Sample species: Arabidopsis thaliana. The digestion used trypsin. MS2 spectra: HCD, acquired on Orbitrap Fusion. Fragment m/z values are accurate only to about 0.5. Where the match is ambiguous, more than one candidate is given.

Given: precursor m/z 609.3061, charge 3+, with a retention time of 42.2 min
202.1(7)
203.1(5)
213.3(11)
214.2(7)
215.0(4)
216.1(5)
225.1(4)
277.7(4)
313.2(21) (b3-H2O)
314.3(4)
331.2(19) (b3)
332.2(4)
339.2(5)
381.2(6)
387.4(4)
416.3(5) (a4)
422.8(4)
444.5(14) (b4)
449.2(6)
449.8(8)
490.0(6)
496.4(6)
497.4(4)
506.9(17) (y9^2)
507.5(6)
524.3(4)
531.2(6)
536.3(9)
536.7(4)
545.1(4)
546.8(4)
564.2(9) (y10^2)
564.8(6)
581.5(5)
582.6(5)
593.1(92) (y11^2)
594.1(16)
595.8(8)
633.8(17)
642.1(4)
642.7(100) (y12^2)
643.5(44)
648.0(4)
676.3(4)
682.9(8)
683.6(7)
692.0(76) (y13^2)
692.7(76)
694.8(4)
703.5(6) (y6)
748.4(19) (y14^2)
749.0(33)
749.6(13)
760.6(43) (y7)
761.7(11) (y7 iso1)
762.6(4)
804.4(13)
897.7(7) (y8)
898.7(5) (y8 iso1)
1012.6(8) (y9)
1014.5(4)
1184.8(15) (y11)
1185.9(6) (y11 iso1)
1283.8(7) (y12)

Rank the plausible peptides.
1. DSQIVVGDDHGSNTLLR (prob. 0.99)

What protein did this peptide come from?
Jacalin-related lectin 16 (JAL16, O80735), residues 429 to 445; the same sequence is also encoded elsewhere (other genes: 3).